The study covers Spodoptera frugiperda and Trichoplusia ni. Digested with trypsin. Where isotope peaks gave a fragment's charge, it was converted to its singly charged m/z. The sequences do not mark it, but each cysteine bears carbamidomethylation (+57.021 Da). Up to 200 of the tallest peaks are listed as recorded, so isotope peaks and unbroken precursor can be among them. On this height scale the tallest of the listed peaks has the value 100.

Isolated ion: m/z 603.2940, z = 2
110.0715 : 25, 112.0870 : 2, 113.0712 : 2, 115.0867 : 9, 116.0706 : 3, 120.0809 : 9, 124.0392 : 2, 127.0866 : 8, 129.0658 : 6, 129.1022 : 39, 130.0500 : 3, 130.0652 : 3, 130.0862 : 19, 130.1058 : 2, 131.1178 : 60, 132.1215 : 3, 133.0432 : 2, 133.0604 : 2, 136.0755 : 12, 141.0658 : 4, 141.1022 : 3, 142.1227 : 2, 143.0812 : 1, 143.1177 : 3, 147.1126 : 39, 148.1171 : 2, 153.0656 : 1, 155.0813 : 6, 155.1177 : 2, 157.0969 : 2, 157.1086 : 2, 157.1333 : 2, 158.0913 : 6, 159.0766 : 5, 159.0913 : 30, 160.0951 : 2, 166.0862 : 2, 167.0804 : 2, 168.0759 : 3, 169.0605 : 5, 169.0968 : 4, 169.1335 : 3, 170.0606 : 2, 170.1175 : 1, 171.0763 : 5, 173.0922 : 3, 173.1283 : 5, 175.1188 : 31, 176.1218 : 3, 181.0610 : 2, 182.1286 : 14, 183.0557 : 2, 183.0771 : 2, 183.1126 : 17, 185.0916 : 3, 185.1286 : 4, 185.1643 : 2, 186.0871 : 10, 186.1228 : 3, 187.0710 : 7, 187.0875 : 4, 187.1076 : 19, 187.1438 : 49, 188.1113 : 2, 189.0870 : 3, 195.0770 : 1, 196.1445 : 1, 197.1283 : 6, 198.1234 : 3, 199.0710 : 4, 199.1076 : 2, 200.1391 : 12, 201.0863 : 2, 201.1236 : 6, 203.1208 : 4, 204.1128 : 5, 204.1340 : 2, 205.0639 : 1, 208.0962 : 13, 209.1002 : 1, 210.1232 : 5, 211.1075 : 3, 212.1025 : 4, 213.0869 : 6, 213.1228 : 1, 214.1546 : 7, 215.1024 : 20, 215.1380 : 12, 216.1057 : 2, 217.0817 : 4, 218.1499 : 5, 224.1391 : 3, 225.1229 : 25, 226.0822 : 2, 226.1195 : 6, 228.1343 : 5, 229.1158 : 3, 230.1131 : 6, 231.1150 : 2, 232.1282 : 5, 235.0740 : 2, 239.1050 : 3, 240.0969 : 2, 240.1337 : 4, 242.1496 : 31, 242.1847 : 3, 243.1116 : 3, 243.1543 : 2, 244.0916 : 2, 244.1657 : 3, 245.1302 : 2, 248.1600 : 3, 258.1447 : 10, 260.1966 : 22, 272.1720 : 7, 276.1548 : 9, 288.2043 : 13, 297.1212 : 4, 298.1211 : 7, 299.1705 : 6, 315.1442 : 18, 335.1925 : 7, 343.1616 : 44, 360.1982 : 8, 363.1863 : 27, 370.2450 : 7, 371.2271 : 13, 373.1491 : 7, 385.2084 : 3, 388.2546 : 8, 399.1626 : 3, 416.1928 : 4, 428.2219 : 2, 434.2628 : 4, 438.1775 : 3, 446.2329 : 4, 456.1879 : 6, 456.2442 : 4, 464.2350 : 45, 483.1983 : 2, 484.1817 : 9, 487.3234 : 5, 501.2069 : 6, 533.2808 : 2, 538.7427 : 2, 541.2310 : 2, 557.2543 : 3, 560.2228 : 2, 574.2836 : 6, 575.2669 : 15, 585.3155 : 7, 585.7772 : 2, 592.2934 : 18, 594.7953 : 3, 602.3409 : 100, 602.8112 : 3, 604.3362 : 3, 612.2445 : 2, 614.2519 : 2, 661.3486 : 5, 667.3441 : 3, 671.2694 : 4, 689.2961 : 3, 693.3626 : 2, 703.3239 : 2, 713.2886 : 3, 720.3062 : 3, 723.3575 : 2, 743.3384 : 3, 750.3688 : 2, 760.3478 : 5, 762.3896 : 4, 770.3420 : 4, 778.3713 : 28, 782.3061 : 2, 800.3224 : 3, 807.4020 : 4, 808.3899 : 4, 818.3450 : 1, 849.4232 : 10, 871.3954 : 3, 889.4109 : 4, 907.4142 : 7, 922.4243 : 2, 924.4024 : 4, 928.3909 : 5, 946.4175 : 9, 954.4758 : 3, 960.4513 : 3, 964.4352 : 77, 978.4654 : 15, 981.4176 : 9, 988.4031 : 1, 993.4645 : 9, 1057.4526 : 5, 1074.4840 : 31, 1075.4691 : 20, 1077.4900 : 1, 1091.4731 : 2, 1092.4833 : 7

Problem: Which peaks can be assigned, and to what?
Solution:
* 147.1126 = y1 +K
* 276.1548 = y2 +E
* 363.1863 = y3 +S
* 464.2350 = y4 +T
* 592.2934 = y5 +Q
* 778.3713 = y6 +W
* 907.4142 = y7 +E
* 964.4352 = y8 +G
* 242.1496 = b2 +IQ
* 299.1705 = b3 +G
* 129.1022 = y1-H2O
* 130.0862 = y1-NH3
* 258.1447 = y2-H2O
* 574.2836 = y5-H2O
* 575.2669 = y5-NH3
* 889.4109 = y7-H2O
* 946.4175 = y8-H2O
* 1074.4840 = y9-H2O
* 1075.4691 = y9-NH3
* 224.1391 = b2-H2O
* 225.1229 = b2-NH3
* 214.1546 = a2
* 373.1491 = GEW internal
* 416.1928 = WQT internal
* 501.2069 = QGEW internal
* 159.0913 = W immonium
* 148.1171 = y1 M+1
* 160.0951 = W immonium M+1
* 243.1543 = b2 M+1

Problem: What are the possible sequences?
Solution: IQGEWQTSEK
Confidence: near certain